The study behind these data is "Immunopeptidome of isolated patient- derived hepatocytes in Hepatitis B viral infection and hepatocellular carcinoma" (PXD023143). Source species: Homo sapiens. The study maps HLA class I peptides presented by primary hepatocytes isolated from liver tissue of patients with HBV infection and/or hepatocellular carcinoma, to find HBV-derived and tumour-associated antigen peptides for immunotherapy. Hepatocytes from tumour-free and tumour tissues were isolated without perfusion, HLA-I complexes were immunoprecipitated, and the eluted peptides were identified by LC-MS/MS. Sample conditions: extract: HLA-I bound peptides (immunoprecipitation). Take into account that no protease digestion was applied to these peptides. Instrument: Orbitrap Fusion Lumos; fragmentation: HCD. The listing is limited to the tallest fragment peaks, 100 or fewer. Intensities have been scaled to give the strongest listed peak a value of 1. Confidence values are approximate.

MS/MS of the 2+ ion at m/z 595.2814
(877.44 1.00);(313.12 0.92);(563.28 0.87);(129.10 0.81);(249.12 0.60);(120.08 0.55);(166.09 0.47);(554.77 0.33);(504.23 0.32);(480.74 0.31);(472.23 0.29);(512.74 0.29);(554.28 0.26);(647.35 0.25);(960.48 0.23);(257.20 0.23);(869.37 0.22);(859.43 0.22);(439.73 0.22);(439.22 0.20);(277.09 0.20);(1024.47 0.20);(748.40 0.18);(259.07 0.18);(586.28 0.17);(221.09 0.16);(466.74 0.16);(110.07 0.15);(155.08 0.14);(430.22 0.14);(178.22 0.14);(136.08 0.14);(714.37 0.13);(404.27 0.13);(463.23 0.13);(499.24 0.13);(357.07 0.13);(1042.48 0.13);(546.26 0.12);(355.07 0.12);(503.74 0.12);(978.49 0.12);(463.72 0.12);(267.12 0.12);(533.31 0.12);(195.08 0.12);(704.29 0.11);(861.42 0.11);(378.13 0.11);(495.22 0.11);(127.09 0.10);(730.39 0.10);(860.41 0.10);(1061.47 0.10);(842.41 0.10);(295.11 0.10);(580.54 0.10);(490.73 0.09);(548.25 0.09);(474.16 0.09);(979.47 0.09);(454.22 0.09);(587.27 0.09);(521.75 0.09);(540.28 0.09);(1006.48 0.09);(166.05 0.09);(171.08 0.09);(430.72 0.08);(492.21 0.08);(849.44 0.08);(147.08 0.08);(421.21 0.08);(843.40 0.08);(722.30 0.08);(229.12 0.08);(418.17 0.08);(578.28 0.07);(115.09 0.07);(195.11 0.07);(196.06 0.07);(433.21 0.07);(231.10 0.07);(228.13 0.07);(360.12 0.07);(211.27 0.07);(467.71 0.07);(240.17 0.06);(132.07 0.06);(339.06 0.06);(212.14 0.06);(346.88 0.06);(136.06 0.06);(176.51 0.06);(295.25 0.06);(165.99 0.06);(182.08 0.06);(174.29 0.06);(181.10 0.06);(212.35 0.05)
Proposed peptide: KKFENTEM[+15.9949]F [very high]
PTMs: oxidation on M8 | Molecular formula: C53H80N12O17S | Calculated mass: 1188.5485 Da | Precursor mass error: -0.2 ppm | Explained intensity: 52% | Backbone bonds with an ion: 8 of 8 | From protein: Ubiquitin carboxyl-terminal hydrolase 25 (USP25, Q9UHP3) | Position in protein: 312-320 | Measured neutral mass: 1188.548 Da | Residues whose order the peaks leave open: none
Peak identities:
877.44: b7
313.12: y2
563.28: p-CH4SO²⁺
249.12: y2-CH4SO
120.08: immonium F
166.09: y1
504.23: b8-NH3²⁺
512.74: b8²⁺
647.35: b5
960.48: b8-CH4SO
257.20: b2
869.37: y7-CH4SO
859.43: b7-H2O
439.73: b7²⁺ iso1
439.22: b7²⁺
1024.47: b8
748.40: b6
586.28: p-H2O²⁺
430.22: b7-H2O²⁺
404.27: b3
503.74: b8-H2O²⁺
533.31: b4
861.42: b7-NH3 iso1
378.13: int(TEM[+15.9949])
730.39: b6-H2O
860.41: b7-NH3
1061.47: y8
295.11: y2-H2O
430.72: b7-NH3²⁺
492.21: int(FENT)
849.44: a7
722.30: y6-CH4SO
240.17: b2-NH3